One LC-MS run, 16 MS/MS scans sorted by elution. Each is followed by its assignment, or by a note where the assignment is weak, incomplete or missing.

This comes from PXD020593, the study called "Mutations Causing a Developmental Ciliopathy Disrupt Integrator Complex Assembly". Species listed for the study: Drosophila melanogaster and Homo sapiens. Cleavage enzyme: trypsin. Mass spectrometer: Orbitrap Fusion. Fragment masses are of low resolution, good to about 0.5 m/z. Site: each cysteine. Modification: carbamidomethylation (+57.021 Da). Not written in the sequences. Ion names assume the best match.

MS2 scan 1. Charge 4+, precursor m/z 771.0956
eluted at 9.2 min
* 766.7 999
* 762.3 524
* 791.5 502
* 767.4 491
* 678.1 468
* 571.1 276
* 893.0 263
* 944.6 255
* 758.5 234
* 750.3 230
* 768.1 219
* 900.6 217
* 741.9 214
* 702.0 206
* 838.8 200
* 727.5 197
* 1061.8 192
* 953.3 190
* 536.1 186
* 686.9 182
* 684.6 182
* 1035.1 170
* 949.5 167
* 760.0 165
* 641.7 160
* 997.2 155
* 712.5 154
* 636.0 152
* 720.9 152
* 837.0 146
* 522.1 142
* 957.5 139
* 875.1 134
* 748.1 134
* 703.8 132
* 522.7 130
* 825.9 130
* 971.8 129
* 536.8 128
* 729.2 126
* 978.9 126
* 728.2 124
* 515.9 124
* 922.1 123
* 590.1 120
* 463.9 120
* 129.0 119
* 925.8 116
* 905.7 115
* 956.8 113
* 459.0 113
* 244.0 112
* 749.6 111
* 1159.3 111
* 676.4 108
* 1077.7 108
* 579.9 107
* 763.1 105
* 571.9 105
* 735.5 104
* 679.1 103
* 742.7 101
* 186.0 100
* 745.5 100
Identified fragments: 459.0 = b4; 678.1 = b12-H2O++; 684.6 = b18+++; 686.9 = b12++; 729.2 = y7; 766.7 = prec-H2O++++; 791.5 = y16++; 900.6 = b16++; 944.6 = y10 or y19-H2O++; 997.2 = y20++; 1061.8 = y21++
Proposed sequence: QSKDEDKEESPVQPTTHNSSAGSN[Deamidated]GHDAK, likely

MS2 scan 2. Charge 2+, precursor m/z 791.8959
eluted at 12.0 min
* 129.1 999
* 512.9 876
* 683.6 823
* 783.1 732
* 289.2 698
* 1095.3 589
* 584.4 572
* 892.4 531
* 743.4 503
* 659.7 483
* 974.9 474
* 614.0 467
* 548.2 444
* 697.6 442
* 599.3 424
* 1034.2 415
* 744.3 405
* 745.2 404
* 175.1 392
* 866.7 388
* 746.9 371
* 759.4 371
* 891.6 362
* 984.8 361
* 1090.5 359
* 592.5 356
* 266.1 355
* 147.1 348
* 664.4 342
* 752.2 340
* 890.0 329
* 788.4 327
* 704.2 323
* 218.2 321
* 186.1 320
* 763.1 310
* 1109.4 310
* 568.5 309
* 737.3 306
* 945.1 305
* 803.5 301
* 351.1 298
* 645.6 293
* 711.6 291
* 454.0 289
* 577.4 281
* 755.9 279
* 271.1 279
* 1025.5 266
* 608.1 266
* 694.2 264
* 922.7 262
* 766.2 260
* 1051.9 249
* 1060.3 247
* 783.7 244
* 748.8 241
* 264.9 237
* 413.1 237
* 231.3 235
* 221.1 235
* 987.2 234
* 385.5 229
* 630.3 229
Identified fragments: 129.1 = y1-H2O; 147.1 = y1; 218.2 = y2; 266.1 = b3; 271.1 = y3-H2O; 289.2 = y3; 630.3 = y7; 743.4 = y16++; 744.3 = y8; 752.2 = b8; 783.1 = prec-H2O++; 1060.3 = y11; 1095.3 = b12
Proposed sequence: PPASAVN[Deamidated]NSNAAAQAAK, likely; else PPASAVNN[Deamidated]SNAAAQAAK, long shot; else PPASAVNNSN[Deamidated]AAAQAAK, long shot
Too few site-determining ions to place the modification firmly.
Protein's organism: Drosophila melanogaster

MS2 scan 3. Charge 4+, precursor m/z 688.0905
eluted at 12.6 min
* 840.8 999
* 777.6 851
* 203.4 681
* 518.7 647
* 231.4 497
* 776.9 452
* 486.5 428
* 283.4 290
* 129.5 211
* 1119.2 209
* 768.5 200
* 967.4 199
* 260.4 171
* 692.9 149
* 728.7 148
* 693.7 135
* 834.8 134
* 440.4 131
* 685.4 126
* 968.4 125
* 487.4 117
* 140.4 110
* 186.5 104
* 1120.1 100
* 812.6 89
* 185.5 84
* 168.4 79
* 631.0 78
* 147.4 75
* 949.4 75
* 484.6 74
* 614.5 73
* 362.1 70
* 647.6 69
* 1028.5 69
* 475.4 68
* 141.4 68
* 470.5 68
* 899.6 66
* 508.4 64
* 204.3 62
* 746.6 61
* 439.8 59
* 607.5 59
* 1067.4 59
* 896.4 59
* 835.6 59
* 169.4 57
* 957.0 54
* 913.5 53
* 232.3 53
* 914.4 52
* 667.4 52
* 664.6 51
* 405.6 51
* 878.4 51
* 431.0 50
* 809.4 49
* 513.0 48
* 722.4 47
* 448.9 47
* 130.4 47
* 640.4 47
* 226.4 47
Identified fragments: 147.4 = y1; 203.4 = a2; 231.4 = b2; 260.4 = y2; 486.5 = y4; 487.4 = y4 13C; 518.7 = y15+++; 614.5 = y5; 664.6 = y12++; 667.4 = b7; 685.4 = y6; 692.9 = y13++; 728.7 = y14++; 776.9 = y15++; 812.6 = y16++; 840.8 = y26+++; 899.6 = y18++; 957.0 = y19++; 1119.2 = y23++
Proposed sequence: TEPGKPGAVDSSAPAGGNQN[Deamidated]NNAKPEIK, long shot; else TEPGKPGAVDSSAPAGGNQNNN[Deamidated]AKPEIK, long shot; else TEPGKPGAVDSSAPAGGNQNN[Deamidated]NAKPEIK, long shot; else TEPGKPGAVDSSAPAGGN[Deamidated]QNNNAKPEIK, long shot
Too few site-determining ions to place the modification firmly.
Protein's organism: Drosophila melanogaster

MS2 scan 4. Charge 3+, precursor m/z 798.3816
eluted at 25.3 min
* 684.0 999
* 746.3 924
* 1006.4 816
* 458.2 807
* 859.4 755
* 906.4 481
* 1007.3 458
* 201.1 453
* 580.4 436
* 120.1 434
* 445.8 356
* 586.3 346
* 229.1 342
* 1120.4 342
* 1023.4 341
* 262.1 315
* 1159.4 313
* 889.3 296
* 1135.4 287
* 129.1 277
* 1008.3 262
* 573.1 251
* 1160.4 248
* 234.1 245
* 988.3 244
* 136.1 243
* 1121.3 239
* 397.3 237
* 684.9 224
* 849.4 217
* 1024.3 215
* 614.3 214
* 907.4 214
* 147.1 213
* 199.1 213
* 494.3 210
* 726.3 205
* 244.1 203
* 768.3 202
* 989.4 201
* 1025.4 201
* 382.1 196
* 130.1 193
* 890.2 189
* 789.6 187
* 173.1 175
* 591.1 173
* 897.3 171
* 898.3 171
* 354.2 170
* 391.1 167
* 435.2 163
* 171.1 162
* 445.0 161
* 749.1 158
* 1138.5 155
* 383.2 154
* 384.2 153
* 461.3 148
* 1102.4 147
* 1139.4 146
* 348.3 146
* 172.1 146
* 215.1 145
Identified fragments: 136.1 = imm Y; 147.1 = y1; 229.1 = y2-NH3; 445.0 = b7++; 461.3 = y4; 580.4 = b10++; 726.3 = b6; 849.4 = y7; 889.3 = b7; 890.2 = b7 13C; 906.4 = y8; 907.4 = y8 13C; 988.3 = b8; 1023.4 = b18++; 1102.4 = b9; 1120.4 = y10; 1121.3 = y10 13C; 1159.4 = b10; 1160.4 = b10 13C
Proposed sequence: CVEHAEYVNGILTGSWDNTVK selected as M+1, near certain
Formula: C104H158N28O35S
Protein's organism: Drosophila melanogaster

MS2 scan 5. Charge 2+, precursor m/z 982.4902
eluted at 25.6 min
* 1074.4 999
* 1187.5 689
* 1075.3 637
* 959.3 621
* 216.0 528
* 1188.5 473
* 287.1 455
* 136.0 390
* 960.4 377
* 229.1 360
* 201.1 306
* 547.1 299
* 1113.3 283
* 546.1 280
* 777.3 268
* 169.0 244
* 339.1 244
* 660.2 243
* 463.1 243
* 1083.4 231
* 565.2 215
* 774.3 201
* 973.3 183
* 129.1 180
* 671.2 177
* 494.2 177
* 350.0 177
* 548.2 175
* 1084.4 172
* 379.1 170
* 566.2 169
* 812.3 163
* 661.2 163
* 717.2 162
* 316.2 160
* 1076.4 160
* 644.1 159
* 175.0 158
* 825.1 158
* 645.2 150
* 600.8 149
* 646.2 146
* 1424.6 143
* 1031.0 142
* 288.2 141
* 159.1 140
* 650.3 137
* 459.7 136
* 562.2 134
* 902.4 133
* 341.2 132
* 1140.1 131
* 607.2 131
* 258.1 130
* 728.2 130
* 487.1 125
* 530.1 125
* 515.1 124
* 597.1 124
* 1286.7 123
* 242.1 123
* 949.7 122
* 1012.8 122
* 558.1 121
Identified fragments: 136.0 = imm Y; 175.0 = y1; 216.0 = b2; 287.1 = b3; 546.1 = y6; 547.1 = b5-H2O; 565.2 = b5; 650.3 = a6; 660.2 = b6-H2O; 774.3 = y8; 777.3 = b7; 902.4 = y9; 959.3 = y10; 960.4 = y10 13C; 973.3 = prec-H2O++; 1074.4 = y11; 1075.3 = y11 13C; 1187.5 = y12; 1188.5 = y12 13C; 1286.7 = y13
Proposed sequence: SQAYDLVLN[Deamidated]GQEVGGGSIR, very likely
Formula: C83H134N24O31
Protein's organism: Drosophila melanogaster

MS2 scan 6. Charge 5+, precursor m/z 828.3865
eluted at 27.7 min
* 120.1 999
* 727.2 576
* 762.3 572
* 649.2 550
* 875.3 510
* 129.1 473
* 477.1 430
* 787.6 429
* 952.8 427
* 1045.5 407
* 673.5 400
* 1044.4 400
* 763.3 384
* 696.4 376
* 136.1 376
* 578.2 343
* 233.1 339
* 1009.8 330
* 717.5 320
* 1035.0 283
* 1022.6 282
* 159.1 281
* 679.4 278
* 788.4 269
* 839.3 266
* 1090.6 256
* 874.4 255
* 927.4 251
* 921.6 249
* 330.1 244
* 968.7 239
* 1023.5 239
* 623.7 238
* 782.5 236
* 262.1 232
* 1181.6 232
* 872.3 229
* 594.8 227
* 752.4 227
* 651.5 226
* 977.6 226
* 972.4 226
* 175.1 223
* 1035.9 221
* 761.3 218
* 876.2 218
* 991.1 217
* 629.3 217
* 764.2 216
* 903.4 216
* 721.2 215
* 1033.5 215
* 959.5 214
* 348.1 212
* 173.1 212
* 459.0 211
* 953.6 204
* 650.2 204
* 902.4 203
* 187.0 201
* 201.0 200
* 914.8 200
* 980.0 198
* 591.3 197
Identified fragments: 120.1 = imm F; 129.1 = y1-H2O; 136.1 = imm Y; 262.1 = y2; 477.1 = y5; 578.2 = y6; 591.3 = b11++; 649.2 = y7; 650.2 = y7 13C; 673.5 = b19+++; 727.2 = b20+++; 762.3 = y8; 875.3 = y9; 876.2 = y9 13C; 903.4 = b17++; 952.8 = b18++; 1009.8 = b19++; 1022.6 = y10
Proposed sequence: N[Deamidated]NNTSKPSHTVDAHTAEVNCLSFNPYSEFILATGSADK, long shot; else NN[Deamidated]NTSKPSHTVDAHTAEVNCLSFNPYSEFILATGSADK, long shot; else NNN[Deamidated]TSKPSHTVDAHTAEVNCLSFNPYSEFILATGSADK, long shot
Too few site-determining ions to place the modification firmly.

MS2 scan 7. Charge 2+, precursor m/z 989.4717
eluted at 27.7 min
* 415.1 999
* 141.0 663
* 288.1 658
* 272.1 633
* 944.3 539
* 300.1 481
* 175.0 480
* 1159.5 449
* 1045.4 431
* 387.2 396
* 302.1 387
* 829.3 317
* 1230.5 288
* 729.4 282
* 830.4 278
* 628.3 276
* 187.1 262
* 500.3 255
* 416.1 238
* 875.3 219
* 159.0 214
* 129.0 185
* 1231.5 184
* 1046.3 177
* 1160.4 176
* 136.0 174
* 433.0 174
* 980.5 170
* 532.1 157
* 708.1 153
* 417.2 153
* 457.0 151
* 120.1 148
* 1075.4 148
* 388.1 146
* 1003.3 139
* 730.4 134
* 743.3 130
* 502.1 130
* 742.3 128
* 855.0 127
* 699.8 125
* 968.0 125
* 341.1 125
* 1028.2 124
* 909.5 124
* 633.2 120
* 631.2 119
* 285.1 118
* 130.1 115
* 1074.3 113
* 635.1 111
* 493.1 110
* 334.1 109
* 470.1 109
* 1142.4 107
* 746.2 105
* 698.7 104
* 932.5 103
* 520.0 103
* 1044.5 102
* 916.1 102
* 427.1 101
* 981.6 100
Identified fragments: 159.0 = imm W; 175.0 = y1; 272.1 = a2; 288.1 = y2; 300.1 = b2; 387.2 = y3 or a3; 415.1 = b3; 416.1 = b3 13C; 500.3 = y4; 628.3 = y5; 633.2 = b5; 743.3 = y6; 830.4 = y7; 944.3 = y8; 980.5 = prec-H2O++; 1045.4 = y9; 1046.3 = y9 13C; 1159.5 = y10; 1160.4 = y10 13C; 1230.5 = y11; 1231.5 = y11 13C
Proposed sequence: IWDMSDANTNSN[Deamidated]QLVLR, likely; else IWDMSDANTN[Deamidated]SNQLVLR, long shot
Too few site-determining ions to place the modification firmly.
Protein's organism: Drosophila melanogaster

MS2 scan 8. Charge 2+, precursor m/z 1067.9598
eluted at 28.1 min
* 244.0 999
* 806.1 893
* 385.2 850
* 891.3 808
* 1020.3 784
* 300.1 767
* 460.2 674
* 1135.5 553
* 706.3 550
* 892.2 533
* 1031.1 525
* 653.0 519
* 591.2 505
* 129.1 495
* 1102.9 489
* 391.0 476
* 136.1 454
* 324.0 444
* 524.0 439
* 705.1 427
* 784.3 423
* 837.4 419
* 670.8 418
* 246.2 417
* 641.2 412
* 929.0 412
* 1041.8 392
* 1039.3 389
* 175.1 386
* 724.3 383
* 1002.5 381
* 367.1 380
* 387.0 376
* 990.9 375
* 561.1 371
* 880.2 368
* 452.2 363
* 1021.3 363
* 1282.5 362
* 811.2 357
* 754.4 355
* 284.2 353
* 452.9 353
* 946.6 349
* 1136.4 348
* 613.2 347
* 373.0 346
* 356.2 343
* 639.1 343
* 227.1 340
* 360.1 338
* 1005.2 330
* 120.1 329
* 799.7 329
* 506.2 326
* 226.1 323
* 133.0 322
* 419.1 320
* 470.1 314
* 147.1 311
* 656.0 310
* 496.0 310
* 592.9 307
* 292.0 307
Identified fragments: 120.1 = imm F; 136.1 = imm Y; 147.1 = y1; 226.1 = y2-H2O; 244.0 = y2; 300.1 = b3; 460.2 = y4; 591.2 = y5; 706.3 = y6; 1135.5 = y10; 1136.4 = y10 13C; 1282.5 = y11
Proposed sequence: IGEYCMVFNESVN[Deamidated]MSEPK, toss-up; else IGEYCMVFN[Deamidated]ESVNMSEPK, toss-up
Too few site-determining ions to place the modification firmly.
Protein's organism: Drosophila melanogaster

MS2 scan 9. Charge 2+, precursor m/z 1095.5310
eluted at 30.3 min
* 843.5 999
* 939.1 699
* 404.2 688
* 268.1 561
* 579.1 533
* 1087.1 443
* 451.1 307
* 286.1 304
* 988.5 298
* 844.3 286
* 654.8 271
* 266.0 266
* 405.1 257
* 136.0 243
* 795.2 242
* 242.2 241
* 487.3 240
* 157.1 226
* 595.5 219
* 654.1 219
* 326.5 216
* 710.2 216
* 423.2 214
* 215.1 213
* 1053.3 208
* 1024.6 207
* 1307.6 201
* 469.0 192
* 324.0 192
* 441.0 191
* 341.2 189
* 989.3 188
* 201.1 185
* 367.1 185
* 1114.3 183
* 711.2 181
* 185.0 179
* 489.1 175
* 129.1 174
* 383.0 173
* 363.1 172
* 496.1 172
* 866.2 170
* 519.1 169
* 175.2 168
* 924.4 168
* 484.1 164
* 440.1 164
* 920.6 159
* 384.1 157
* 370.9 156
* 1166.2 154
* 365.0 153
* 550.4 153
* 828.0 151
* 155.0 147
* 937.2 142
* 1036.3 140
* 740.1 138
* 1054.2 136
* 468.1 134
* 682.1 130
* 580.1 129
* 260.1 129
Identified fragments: 136.0 = imm Y; 215.1 = b2; 286.1 = a3; 404.2 = y4; 405.1 = y4 13C; 423.2 = a4; 451.1 = b4; 519.1 = y5; 579.1 = b5; 580.1 = b5 13C; 682.1 = y6; 710.2 = b6; 795.2 = y7; 924.4 = y8; 939.1 = y16++; 988.5 = y17++; 1036.3 = y9-NH3; 1053.3 = y9; 1054.2 = y9 13C
Proposed sequence: DVVHQMSVQLEELYN[Deamidated]GATR, near certain
Formula: C93H148N26O33S
Protein's organism: Drosophila melanogaster

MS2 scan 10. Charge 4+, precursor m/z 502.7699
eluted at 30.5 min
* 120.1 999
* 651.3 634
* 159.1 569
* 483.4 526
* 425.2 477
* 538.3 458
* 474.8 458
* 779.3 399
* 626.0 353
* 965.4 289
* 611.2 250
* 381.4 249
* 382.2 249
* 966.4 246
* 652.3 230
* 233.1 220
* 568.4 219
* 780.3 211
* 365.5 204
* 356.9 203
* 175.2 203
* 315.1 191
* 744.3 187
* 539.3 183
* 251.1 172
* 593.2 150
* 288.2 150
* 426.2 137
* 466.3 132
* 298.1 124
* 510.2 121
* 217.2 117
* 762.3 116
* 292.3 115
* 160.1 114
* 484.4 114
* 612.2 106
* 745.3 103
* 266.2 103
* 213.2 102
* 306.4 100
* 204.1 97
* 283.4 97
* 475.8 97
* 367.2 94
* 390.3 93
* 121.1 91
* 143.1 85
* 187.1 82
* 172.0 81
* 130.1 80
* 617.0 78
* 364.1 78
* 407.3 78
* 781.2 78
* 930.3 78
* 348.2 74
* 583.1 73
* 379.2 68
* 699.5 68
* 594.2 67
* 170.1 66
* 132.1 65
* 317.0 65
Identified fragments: 120.1 = imm F; 159.1 = imm W; 175.2 = y1; 213.2 = y3++; 288.2 = y2; 364.1 = b3-H2O; 379.2 = y9+++; 390.3 = y6++; 407.3 = y3-H2O; 425.2 = y3; 426.2 = y3 13C; 483.4 = y7++; 510.2 = b4; 538.3 = y4; 539.3 = y4 13C; 568.4 = y9++; 593.2 = b5-H2O; 611.2 = b5; 612.2 = b5 13C; 626.0 = y10++; 651.3 = y5; 652.3 = y5 13C; 699.5 = y11++; 779.3 = y6; 780.3 = y6 13C; 930.3 = b8; 965.4 = y7
Proposed sequence: MLHQTFN[Deamidated]GIWQLLHIR, near certain
Formula: C93H142N26O22S
Protein's organism: Drosophila melanogaster

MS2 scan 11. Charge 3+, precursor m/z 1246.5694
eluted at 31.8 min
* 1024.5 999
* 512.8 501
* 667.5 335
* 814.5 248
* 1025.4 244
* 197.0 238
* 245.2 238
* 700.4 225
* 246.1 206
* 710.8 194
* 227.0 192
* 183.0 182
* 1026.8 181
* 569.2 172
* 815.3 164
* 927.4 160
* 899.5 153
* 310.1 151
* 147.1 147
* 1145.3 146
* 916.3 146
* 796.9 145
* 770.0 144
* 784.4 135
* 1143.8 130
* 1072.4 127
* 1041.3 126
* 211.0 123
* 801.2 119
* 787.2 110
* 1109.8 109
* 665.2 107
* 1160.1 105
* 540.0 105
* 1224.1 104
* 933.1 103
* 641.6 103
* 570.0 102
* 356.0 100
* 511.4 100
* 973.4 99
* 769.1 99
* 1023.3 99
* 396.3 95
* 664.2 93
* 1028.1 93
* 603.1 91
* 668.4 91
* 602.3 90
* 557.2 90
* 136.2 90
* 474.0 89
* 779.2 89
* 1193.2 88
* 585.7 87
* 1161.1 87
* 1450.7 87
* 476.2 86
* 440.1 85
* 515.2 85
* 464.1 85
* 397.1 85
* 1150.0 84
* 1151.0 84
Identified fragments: 136.2 = imm Y; 147.1 = y1; 227.0 = b2-H2O; 246.1 = y2; 356.0 = b3-H2O; 512.8 = y9++; 602.3 = y5; 603.1 = b5; 667.5 = y12++; 784.4 = y14++; 787.2 = b7-H2O; 814.5 = y7; 815.3 = y7 13C; 916.3 = y16++ or b8-NH3; 927.4 = y8; 973.4 = y17++; 1024.5 = y9; 1025.4 = y9 13C; 1150.0 = b19-H2O++; 1224.1 = y21++
Proposed sequence: EDEDNDSQEVEEEENNTYFSPVIPLPDKIDVK selected as M+1, near certain
Formula: C160H242N38O65
Protein's organism: Drosophila melanogaster

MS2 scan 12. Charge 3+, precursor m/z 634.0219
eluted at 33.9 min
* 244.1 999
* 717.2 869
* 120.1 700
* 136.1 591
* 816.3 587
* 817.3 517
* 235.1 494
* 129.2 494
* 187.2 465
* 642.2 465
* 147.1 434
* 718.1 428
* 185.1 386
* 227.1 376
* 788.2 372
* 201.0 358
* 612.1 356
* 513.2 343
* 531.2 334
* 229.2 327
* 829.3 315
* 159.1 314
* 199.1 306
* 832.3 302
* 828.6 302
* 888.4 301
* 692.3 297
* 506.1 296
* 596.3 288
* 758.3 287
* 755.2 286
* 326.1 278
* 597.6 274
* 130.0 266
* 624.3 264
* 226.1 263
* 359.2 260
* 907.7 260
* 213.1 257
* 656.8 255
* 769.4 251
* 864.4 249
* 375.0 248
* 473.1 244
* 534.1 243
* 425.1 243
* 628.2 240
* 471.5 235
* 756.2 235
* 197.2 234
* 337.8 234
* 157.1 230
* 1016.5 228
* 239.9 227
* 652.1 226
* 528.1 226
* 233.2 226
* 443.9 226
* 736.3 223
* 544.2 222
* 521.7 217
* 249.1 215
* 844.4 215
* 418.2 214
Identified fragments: 120.1 = imm F; 129.2 = a1 or y1-H2O; 136.1 = b2++; 147.1 = y1; 159.1 = imm W; 244.1 = y2; 326.1 = y3-NH3; 359.2 = b5++; 418.2 = b3; 531.2 = b4; 642.2 = y6; 717.2 = b5; 718.1 = b5 13C; 755.2 = y7; 816.3 = b6; 828.6 = b14++; 1016.5 = b8
Proposed sequence: RNFIWVAEQLADIVPK selected as M+1, near certain
Formula: C89H139N23O23
Protein's organism: Drosophila melanogaster

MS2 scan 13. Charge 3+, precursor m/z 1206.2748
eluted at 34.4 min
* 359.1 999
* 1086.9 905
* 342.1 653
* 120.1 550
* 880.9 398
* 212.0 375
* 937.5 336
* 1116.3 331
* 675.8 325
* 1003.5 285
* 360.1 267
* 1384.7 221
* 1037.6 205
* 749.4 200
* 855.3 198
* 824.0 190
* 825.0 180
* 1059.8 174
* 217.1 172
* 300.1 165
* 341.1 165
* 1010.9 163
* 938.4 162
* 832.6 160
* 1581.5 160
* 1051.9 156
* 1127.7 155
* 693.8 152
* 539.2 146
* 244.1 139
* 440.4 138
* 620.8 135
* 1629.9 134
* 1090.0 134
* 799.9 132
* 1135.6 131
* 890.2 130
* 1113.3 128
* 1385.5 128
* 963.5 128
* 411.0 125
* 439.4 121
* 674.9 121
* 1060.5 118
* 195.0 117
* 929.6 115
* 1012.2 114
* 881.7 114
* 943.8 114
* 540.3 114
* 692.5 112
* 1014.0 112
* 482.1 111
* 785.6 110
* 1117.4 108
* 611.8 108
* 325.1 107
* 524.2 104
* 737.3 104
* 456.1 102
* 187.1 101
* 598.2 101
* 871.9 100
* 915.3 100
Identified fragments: 120.1 = imm F; 195.0 = b2-NH3 or y3++; 212.0 = b2; 341.1 = b3-H2O or b6++; 342.1 = b3-NH3; 359.1 = b3; 360.1 = b3 13C; 456.1 = b4; 749.4 = y13++; 915.3 = b8; 1003.5 = b18++; 1059.8 = b19++; 1086.9 = y19++ or y29+++; 1116.3 = b20++; 1135.6 = y30+++; 1384.7 = y12; 1385.5 = y12 13C
Proposed sequence: NPFPPQYAAISEQHQPAELIPGFSTIEYTITR selected as M+1, likely

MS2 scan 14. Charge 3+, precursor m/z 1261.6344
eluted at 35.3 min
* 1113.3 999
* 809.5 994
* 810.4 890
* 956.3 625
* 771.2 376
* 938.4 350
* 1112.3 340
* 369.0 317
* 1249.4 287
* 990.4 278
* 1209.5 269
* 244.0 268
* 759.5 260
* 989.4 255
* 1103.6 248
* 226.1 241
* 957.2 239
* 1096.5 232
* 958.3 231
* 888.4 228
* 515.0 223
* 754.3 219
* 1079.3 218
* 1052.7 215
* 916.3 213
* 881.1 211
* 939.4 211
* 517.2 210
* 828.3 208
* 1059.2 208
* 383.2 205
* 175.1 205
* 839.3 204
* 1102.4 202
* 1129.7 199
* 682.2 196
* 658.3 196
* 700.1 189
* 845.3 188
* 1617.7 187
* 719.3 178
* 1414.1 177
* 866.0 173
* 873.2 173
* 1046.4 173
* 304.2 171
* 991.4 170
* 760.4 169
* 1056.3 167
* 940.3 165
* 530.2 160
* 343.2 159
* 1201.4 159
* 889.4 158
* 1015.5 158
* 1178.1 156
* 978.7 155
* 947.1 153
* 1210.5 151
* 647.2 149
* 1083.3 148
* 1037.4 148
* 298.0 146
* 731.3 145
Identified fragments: 175.1 = y1; 304.2 = y2; 530.2 = y4; 658.3 = y5; 682.2 = b7-H2O; 700.1 = b7; 759.5 = y6; 809.5 = y14++; 828.3 = b8; 845.3 = b17-H2O++; 866.0 = y15++; 888.4 = y7; 889.4 = y7 13C; 938.4 = b9-H2O; 939.4 = b9-H2O 13C; 956.3 = b9; 957.2 = b9 13C; 989.4 = y8; 1083.3 = b21++; 1102.4 = y9; 1209.5 = b24++; 1249.4 = y10; 1414.1 = y26++; 1617.7 = y14
Proposed sequence: GQPTSTQQQPPALTNSATENLPGVDFLTETQLLER selected as M+1, likely

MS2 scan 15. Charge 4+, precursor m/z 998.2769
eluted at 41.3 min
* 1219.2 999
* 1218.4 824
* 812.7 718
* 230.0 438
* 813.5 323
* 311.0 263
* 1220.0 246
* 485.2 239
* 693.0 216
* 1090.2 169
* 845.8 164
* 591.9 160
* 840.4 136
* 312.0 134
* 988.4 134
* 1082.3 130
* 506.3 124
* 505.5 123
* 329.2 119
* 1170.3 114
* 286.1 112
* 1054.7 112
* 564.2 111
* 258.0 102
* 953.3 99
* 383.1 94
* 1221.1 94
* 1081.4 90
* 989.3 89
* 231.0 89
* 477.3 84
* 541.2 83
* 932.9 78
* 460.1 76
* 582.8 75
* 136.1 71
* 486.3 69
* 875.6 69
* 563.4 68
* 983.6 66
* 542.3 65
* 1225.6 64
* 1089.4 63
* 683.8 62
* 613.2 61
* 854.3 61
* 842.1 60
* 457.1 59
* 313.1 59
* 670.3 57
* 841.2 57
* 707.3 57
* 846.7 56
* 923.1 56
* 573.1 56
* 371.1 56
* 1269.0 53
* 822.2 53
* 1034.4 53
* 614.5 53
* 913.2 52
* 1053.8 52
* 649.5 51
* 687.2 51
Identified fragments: 311.0 = b2; 371.1 = y3-NH3; 477.3 = b8++; 485.2 = y4; 486.3 = y4 13C; 541.2 = b10++; 564.2 = b5; 591.9 = b11++; 812.7 = y21+++; 822.2 = b7-H2O; 840.4 = b7; 841.2 = b7 13C; 845.8 = y22+++; 953.3 = b8; 983.6 = y8; 1054.7 = y18++; 1081.4 = b10; 1090.2 = y19++; 1170.3 = y20++; 1219.2 = y21++; 1225.6 = b23-H2O++
Proposed sequence: YM[Oxidation]PGVEFLGATDSAVPCAMLLN[Deamidated]LAQVLQEQLKPLKK, toss-up; else YM[Oxidation]PGVEFLGATDSAVPCAMLLNLAQVLQ[Deamidated]EQLKPLKK, toss-up; else YM[Oxidation]PGVEFLGATDSAVPCAMLLNLAQ[Deamidated]VLQEQLKPLKK, long shot; else YM[Oxidation]PGVEFLGATDSAVPCAMLLNLAQVLQEQLKPLKK selected as M+1, long shot

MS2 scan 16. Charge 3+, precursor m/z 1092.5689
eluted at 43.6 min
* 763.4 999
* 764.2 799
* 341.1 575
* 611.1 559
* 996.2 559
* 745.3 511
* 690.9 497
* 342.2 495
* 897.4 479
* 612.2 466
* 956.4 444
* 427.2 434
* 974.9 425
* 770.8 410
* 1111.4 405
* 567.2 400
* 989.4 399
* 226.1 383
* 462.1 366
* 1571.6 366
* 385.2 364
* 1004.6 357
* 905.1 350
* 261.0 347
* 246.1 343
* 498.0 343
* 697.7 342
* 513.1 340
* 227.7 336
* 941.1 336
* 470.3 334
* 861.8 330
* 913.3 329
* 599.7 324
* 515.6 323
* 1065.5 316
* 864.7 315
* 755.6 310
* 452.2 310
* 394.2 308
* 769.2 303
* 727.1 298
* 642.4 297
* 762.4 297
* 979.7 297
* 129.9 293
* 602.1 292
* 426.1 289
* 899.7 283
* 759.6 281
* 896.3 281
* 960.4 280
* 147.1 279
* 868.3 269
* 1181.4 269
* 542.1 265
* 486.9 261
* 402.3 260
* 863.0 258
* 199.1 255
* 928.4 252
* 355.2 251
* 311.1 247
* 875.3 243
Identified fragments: 129.9 = y1-NH3; 147.1 = y1; 199.1 = a2; 427.2 = b4; 452.2 = y4; 567.2 = y5; 763.4 = y7; 1111.4 = y20++
Proposed sequence: LIEAALNDLTPDQIVLFVQNFGTPVN[Deamidated]SMSK, likely